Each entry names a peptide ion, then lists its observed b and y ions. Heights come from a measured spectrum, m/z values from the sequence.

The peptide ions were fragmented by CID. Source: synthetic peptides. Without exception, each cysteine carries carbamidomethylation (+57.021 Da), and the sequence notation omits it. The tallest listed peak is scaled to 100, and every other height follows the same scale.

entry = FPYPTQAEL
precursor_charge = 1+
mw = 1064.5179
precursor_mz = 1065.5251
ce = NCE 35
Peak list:
332.182   1 [y3]
408.192   2 [b3]
460.240   3 [y4]
505.245   1 [b4]
561.288   5 [y5]
606.292   5 [b5]
658.341   100 [y6]
734.351   19 [b6]
805.388   25 [b7]
821.404   43 [y7]
918.457   14 [y8]
934.430   54 [b8]
END

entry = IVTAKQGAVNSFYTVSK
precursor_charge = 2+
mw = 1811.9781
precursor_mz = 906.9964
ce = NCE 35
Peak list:
314.207   4 [b3]
333.213   4 [y3]
385.232   9 [b8²⁺]
385.245   9 [b4]
434.261   12 [y4]
473.237   1 [y8²⁺]
513.340   12 [b5]
535.304   1 [b11²⁺]
558.290   2 [y10²⁺]
597.324   17 [y5]
608.838   1 [b12²⁺]
641.398   40 [b6]
650.830   3 [y12²⁺]
690.370   2 [b13²⁺]
698.420   9 [b7]
714.878   29 [y13²⁺]
740.893   5 [b14²⁺]
744.393   9 [y6]
750.396   33 [y14²⁺]
769.457   15 [b8]
790.428   3 [b15²⁺]
800.920   87 [y15²⁺]
831.425   17 [y7]
833.944   7 [b16²⁺]
850.454   8 [y16²⁺]
868.525   32 [b9]
945.468   45 [y8]
982.568   10 [b10]
1044.536   29 [y9]
1069.600   7 [b11]
1115.573   21 [y10]
1172.595   100 [y11]
1216.668   7 [b12]
1300.653   79 [y12]
1379.732   12 [b13]
1428.748   16 [y13]
1480.779   6 [b14]
1499.785   4 [y14]
1579.848   12 [b15]
1600.833   5 [y15]
1666.880   5 [b16]
END

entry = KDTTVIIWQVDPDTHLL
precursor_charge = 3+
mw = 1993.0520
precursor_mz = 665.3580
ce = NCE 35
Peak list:
223.616   1 [b4²⁺]
242.150   4 [y4²⁺]
244.129   5 [b2]
245.186   17 [y2]
273.150   1 [b5²⁺]
329.692   2 [b6²⁺]
345.177   1 [b3]
348.190   17 [y6²⁺]
382.245   2 [y3]
386.234   2 [b7²⁺]
405.703   7 [y7²⁺]
446.225   4 [b4]
455.237   17 [y8²⁺]
479.274   13 [b8²⁺]
483.293   8 [y4]
519.267   17 [y9²⁺]
543.303   100 [b9²⁺]
545.293   23 [b5]
592.837   27 [b10²⁺]
598.320   17 [y5]
612.306   41 [y10²⁺]
650.351   41 [b11²⁺]
658.377   13 [b6]
695.372   46 [y6]
725.390   9 [y12²⁺]
756.391   7 [b13²⁺]
771.461   47 [b7]
806.914   5 [b14²⁺]
810.399   83 [y7]
825.448   7 [y14²⁺]
875.444   93 [b15²⁺]
875.972   93 [y15²⁺]
909.468   42 [y8]
931.986   93 [b16²⁺]
933.486   11 [y16²⁺]
957.540   13 [b8]
1037.526   10 [y9]
1085.599   41 [b9]
1184.667   3 [b10]
1223.605   1 [y10]
1299.694   3 [b11]
END

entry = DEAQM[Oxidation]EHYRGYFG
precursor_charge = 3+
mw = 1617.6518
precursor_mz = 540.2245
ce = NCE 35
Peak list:
223.108   1 [y2]
245.077   10 [b2]
300.150   1 [y5²⁺]
316.114   2 [b3]
381.682   1 [y6²⁺]
386.171   1 [y3]
429.158   1 [b7²⁺]
443.193   1 [y4]
444.173   1 [b4]
450.212   1 [y7²⁺]
510.690   1 [b8²⁺]
514.733   2 [y8²⁺]
588.251   7 [y9²⁺]
588.741   7 [b9²⁺]
591.208   1 [b5]
599.294   1 [y5]
617.251   1 [b10²⁺]
652.280   15 [y10²⁺]
687.798   100 [y11²⁺]
698.783   2 [b11²⁺]
720.250   1 [b6]
752.320   1 [y12²⁺]
762.357   1 [y6]
772.317   7 [b12²⁺]
857.309   1 [b7]
899.416   1 [y7]
1020.373   1 [b8]
1028.458   1 [y8]
1175.494   1 [y9]
1176.474   1 [b9]
END

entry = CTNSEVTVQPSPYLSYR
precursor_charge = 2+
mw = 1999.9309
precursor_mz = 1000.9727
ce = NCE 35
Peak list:
338.182   4 [y2]
376.129   2 [b3]
425.214   9 [y3]
463.161   4 [b4]
491.753   1 [y8²⁺]
538.298   3 [y4]
555.783   3 [y9²⁺]
592.203   7 [b5]
605.317   3 [y10²⁺]
691.272   15 [b6]
701.362   9 [y5]
705.375   1 [y12²⁺]
792.319   9 [b7]
798.414   22 [y6]
813.412   10 [y14²⁺]
870.434   13 [y15²⁺]
885.446   7 [y7]
891.388   20 [b8]
982.499   88 [y8]
1019.446   13 [b9]
1110.558   100 [y9]
1116.499   7 [b10]
1203.531   7 [b11]
1209.626   15 [y10]
1300.584   4 [b12]
1310.674   19 [y11]
1409.742   6 [y12]
1463.647   1 [b13]
1538.785   4 [y13]
1576.731   4 [b14]
1625.817   2 [y14]
1663.763   3 [b15]
1739.860   1 [y15]
1826.827   6 [b16]
END

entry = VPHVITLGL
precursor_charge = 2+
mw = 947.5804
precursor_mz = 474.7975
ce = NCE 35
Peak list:
189.123   57 [y2]
197.128   1 [b2]
302.207   20 [y3]
324.197   1 [b6²⁺]
334.187   3 [b3]
376.737   1 [y7²⁺]
380.739   3 [b7²⁺]
403.255   68 [y4]
409.250   30 [b8²⁺]
425.263   3 [y8²⁺]
433.256   14 [b4]
516.339   11 [y5]
546.340   87 [b5]
615.408   2 [y6]
647.388   26 [b6]
752.466   1 [y7]
760.472   100 [b7]
817.493   60 [b8]
849.519   2 [y8]
END

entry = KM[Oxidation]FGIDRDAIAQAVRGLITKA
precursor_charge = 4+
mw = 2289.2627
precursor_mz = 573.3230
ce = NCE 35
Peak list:
160.102   1 [y3²⁺]
212.107   15 [b3²⁺]
218.150   12 [y2]
253.501   2 [y7³⁺]
273.186   1 [y5²⁺]
276.138   7 [b2]
286.524   1 [y8³⁺]
297.159   1 [b5²⁺]
310.203   3 [y9³⁺]
319.198   11 [y3]
327.160   2 [b8³⁺]
376.568   1 [y11³⁺]
388.534   1 [b10³⁺]
412.213   2 [b11³⁺]
414.263   4 [y12³⁺]
423.206   3 [b3]
429.282   7 [y8²⁺]
432.282   8 [y4]
432.723   8 [b7²⁺]
464.801   10 [y9²⁺]
476.284   3 [y14³⁺]
478.578   2 [b13³⁺]
480.228   5 [b4]
490.237   22 [b8²⁺]
511.601   9 [b14³⁺]
525.755   18 [b9²⁺]
528.318   100 [y15³⁺]
528.830   100 [y10²⁺]
545.366   44 [y5]
563.635   5 [b15³⁺]
566.660   1 [y16³⁺]
582.298   16 [b10²⁺]
582.642   16 [b16³⁺]
593.312   7 [b5]
602.387   7 [y6]
604.355   8 [y17³⁺]
617.816   19 [b11²⁺]
620.337   48 [b17³⁺]
620.890   94 [y12²⁺]
623.362   11 [y18³⁺]
656.409   28 [y13²⁺]
681.845   25 [b12²⁺]
708.339   24 [b6]
713.922   15 [y14²⁺]
717.364   17 [b13²⁺]
734.412   38 [b20³⁺]
758.488   25 [y7]
766.898   5 [b14²⁺]
849.487   29 [y16²⁺]
857.557   4 [y8]
873.459   5 [b16²⁺]
928.594   11 [y9]
930.001   66 [b17²⁺]
934.539   3 [y18²⁺]
979.467   6 [b8]
986.543   47 [b18²⁺]
1008.073   1 [y19²⁺]
1037.067   4 [b19²⁺]
1050.504   1 [b9]
1056.652   2 [y10]
1081.591   1 [y20²⁺]
1127.690   2 [y11]
1163.588   1 [b10]
1234.625   1 [b11]
1240.774   1 [y12]
1362.683   1 [b12]
END

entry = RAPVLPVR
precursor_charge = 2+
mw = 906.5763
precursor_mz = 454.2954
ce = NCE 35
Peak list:
175.119   60 [y1]
212.637   1 [b4²⁺]
228.146   13 [b2]
269.179   2 [b5²⁺]
274.187   1 [y2]
317.705   10 [b6²⁺]
325.198   1 [b3]
340.726   14 [y6²⁺]
367.240   1 [b7²⁺]
371.240   17 [y3]
376.245   2 [y7²⁺]
424.267   17 [b4]
484.324   12 [y4]
537.351   97 [b5]
583.393   4 [y5]
634.404   3 [b6]
680.445   83 [y6]
733.472   100 [b7]
751.482   58 [y7]
END

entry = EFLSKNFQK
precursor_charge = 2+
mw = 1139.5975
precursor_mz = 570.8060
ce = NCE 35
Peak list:
275.171   5 [y2]
277.118   30 [b2]
303.168   1 [b5²⁺]
332.692   3 [y5²⁺]
360.190   1 [b6²⁺]
376.208   11 [y6²⁺]
390.202   9 [b3]
422.240   9 [y3]
432.751   70 [y7²⁺]
477.234   4 [b4]
497.753   4 [b8²⁺]
506.285   74 [y8²⁺]
536.283   45 [y4]
605.329   11 [b5]
664.378   29 [y5]
719.372   5 [b6]
751.410   100 [y6]
864.494   63 [y7]
866.441   9 [b7]
994.499   23 [b8]
1011.562   1 [y8]
END

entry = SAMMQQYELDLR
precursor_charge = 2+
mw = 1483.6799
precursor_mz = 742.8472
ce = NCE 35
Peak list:
288.203   39 [y2]
290.117   15 [b3]
403.230   46 [y3]
421.157   19 [b4]
516.314   53 [y4]
549.216   29 [b5]
598.292   51 [y9²⁺]
645.357   64 [y5]
663.813   100 [y10²⁺]
677.275   51 [b6]
699.331   96 [y11²⁺]
808.420   72 [y6]
840.338   30 [b7]
936.479   85 [y7]
969.380   25 [b8]
1064.537   61 [y8]
1082.464   42 [b9]
1195.578   16 [y9]
1197.491   21 [b10]
1310.576   32 [b11]
1326.618   2 [y10]
1397.655   2 [y11]
END

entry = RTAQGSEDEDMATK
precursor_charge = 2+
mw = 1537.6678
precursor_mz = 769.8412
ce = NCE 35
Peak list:
248.160   11 [y2]
258.156   1 [b2]
319.198   10 [y3]
329.193   3 [b3]
405.171   1 [y7²⁺]
423.191   1 [b8²⁺]
450.238   43 [y4]
457.252   8 [b4]
469.692   1 [y8²⁺]
487.712   1 [b9²⁺]
514.273   3 [b5]
541.719   1 [y10²⁺]
545.226   11 [b10²⁺]
565.265   13 [y5]
601.305   6 [b6]
605.748   1 [y11²⁺]
610.746   3 [b11²⁺]
641.267   1 [y12²⁺]
646.265   4 [b12²⁺]
691.791   1 [y13²⁺]
694.308   33 [y6]
696.788   5 [b13²⁺]
730.348   15 [b7]
809.335   7 [y7]
845.375   56 [b8]
938.377   2 [y8]
974.417   19 [b9]
1025.409   1 [y9]
1082.431   4 [y10]
1089.444   100 [b10]
1210.489   1 [y11]
1220.485   26 [b11]
1281.526   2 [y12]
1291.522   43 [b12]
1382.574   3 [y13]
1392.570   17 [b13]
END